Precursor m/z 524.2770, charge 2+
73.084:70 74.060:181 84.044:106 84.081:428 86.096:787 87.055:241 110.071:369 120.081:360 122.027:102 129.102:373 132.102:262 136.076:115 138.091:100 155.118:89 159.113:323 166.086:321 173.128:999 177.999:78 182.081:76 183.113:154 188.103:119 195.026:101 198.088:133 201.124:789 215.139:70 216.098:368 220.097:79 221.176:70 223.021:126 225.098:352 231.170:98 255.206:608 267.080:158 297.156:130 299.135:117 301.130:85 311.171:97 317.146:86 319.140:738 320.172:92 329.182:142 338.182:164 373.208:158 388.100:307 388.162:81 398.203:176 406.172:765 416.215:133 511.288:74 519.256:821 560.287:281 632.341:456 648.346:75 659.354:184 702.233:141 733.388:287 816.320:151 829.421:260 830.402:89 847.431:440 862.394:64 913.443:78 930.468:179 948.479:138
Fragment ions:
173.128 a2
519.256 y4
201.124 b2
86.096 Imm-L/I
406.172 y3
319.140 y2
632.341 y5
847.431 y7
110.071 Imm-H
216.098 int(TN)
225.098 int(SH)
733.388 y6
829.421 y7-H2O
87.055 Imm-N
74.060 Imm-T
930.468 y8-H2O
398.203 b4-H2O
338.182 int(ISH)
183.113 b2-H2O
329.182 int(NTI)
948.479 y8
198.088 int(TN-H2O)
416.215 b4
297.156 b3-H2O
188.103 int(TN-CO)
299.135 int(TNT-H2O)
136.076 Imm-Y
311.171 int(NTI-H2O)
320.172 int(ISH-H2O)
830.402 y7-NH3
317.146 int(TNT)
301.130 y2-H2O
388.162 y3-H2O
182.081 y1
511.288 b5-H2O
215.139 int(TI)
Proposed peptides:
1. VTNTIISHY - 99%
Modifications: none; Elemental formula: C47H74N12O15; Calculated mass: 1046.5397 Da; Matched intensity: 66%; Cleavages seen: 8 of 8; From protein: 28S rRNA (cytosine(4447)-C(5))-methyltransferase (NOP2, P46087); Position in protein: 434-442; Order taken from the database: none

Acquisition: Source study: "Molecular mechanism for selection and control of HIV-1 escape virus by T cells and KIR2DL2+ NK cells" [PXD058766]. Organisms in this study: Homo sapiens and Human immunodeficiency virus 1. Sample conditions: strain: CD4.221-C*12:02; material: B lymphoblastoid cells; treatment: HIV-1 NL4-3 PolV472A infection; genotype: virus Pol V472A mutant; time: 3 days post infection; extract: HLA class I peptides (W6/32 immunoprecipitation); fraction: even fraction pool. Which protease was used? None; the peptides were measured undigested. The measurements were made on Q Exactive HF.